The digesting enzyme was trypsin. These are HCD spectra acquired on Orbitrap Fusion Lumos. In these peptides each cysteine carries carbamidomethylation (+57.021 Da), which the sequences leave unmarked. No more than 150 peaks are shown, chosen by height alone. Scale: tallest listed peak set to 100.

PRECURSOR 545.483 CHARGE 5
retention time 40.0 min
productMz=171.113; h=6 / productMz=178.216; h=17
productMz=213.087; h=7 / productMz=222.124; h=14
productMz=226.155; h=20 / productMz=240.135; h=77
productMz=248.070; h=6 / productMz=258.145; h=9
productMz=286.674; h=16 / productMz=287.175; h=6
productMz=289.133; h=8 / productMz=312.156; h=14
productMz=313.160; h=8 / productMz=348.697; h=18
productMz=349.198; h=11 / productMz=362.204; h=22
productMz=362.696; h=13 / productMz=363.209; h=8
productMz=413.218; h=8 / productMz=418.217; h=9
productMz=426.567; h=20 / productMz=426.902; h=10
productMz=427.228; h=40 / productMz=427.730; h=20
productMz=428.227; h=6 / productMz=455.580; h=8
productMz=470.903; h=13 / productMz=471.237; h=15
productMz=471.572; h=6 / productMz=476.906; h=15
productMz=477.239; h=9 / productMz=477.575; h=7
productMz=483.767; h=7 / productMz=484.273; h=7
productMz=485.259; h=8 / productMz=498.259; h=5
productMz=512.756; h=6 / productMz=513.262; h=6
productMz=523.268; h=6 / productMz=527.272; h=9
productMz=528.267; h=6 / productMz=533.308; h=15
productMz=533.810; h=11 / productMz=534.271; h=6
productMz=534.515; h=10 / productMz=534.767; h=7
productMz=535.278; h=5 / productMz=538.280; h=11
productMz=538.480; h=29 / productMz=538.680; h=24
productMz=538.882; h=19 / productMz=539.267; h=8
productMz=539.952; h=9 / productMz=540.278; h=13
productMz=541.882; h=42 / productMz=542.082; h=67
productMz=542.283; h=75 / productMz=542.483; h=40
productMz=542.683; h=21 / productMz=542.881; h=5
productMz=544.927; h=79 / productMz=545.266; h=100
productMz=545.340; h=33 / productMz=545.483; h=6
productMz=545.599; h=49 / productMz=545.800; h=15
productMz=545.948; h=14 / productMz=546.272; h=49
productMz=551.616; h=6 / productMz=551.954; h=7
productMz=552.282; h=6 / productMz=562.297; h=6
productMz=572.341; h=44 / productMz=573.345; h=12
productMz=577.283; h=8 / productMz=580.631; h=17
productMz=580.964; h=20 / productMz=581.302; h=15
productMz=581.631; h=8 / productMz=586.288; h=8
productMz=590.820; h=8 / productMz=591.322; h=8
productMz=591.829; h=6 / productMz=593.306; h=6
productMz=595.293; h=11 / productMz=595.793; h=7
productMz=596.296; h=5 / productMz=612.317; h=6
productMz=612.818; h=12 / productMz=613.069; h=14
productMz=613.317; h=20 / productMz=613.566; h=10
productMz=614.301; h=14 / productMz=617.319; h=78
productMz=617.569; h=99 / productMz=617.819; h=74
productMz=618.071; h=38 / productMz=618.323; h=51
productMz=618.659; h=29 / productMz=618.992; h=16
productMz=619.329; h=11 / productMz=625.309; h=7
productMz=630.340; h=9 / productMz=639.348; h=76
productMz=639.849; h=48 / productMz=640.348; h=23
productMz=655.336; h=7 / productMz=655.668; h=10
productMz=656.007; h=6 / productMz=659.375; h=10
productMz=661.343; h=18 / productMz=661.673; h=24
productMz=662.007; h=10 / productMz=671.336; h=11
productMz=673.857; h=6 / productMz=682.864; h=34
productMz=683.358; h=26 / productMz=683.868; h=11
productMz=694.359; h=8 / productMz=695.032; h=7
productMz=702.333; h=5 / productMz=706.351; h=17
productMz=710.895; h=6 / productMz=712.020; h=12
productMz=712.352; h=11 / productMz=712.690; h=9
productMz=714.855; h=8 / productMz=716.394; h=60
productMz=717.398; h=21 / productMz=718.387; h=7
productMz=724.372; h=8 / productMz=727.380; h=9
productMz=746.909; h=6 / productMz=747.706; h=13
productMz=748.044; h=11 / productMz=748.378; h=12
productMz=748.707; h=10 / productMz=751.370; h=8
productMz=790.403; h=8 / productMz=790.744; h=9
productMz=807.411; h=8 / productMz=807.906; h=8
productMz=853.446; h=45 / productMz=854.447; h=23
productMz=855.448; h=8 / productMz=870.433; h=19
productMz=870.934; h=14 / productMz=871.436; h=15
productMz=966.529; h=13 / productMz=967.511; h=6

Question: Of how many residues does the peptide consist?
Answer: 24 amino acid residues.

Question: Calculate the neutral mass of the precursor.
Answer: It is 2722.379 Da, since (m/z − 1.00728) × 5 gives that value.

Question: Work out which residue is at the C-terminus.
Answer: That is lysine (K).

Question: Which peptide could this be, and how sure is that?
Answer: EKPKCVEISCKSPDVIHGSPISQK, 0.99

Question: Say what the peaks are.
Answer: 362.204 [y3]; 572.341 [y5]; 286.674 [y5^2]; 659.375 [y6]; 716.394 [y7]; 853.446 [y8]; 427.228 [y8^2]; 966.529 [y9]; 483.767 [y9^2]; 533.308 [y10^2]; 590.820 [y11^2]; 639.348 [y12^2]; 426.567 [y12^3]; 682.864 [y13^2]; 455.580 [y13^3]; 746.909 [y14^2]; 551.616 [y15^3]; 870.433 [y16^2]; 580.631 [y16^3]; 661.343 [y18^3]; 694.359 [y19^3]; 747.706 [y20^3]; 790.403 [y21^3]; 258.145 [b2]; 630.340 [y12-H2O^2]; 673.857 [y13-H2O^2]; 240.135 [b2-H2O]; 625.309 [b5-H2O]; 724.372 [b6-H2O]; 362.696 [b6-H2O^2]; 527.272 [b9-H2O^2]; 671.336 [b11-H2O^2]; 714.855 [b12-H2O^2]; 541.882 [parent-H2O^5]; 542.082 [parent-NH3^5]; 545.483 [parent^5]; 213.087 [internal-PD]; 226.155 [internal-KP]; 248.070 [internal-SC]; 289.133 [internal-KC]; 312.156 [internal-PDV]; 562.297 [internal-PDVIH]; 614.301 [internal-PKCVE]; 727.380 [internal-PKCVEI]; 287.175 [y5^2 isotope]; 363.209 [y3 isotope]; 426.902 [y12^3 isotope]; 427.730 [y8^2 isotope]; 428.227 [y8^2 2nd isotope]; 484.273 [y9^2 isotope]; 533.810 [y10^2 isotope]; 542.283 [parent-NH3^5 isotope]; 542.483 [parent-NH3^5 2nd isotope]; 542.683 [parent-NH3^5 3rd isotope]; 551.954 [y15^3 isotope]; 573.345 [y5 isotope]; 580.964 [y16^3 isotope]; 581.302 [y16^3 2nd isotope]; 581.631 [y16^3 3rd isotope]; 591.322 [y11^2 isotope]; 591.829 [y11^2 2nd isotope]; 639.849 [y12^2 isotope]; 640.348 [y12^2 2nd isotope]; 661.673 [y18^3 isotope]; 662.007 [y18^3 2nd isotope]; 717.398 [y7 isotope]; 748.044 [y20^3 isotope]; 748.378 [y20^3 2nd isotope]; 748.707 [y20^3 3rd isotope]; 790.744 [y21^3 isotope]; 854.447 [y8 isotope]; 855.448 [y8 2nd isotope]; 870.934 [y16^2 isotope]; 871.436 [y16^2 2nd isotope]

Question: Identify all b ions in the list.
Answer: b2.

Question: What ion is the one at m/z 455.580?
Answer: The signal at m/z 455.580 is annotated y13^3: the last 13 residues (SPDVIHGSPISQK), charge 3+.

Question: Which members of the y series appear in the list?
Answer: y3, y5, y6, y7, y8, y9, y10, y11, y12, y13, y14, y15, y16, y18, y19, y20 and y21.

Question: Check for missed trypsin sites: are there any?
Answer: Yes; the enzyme missed 2, after K4 and K11.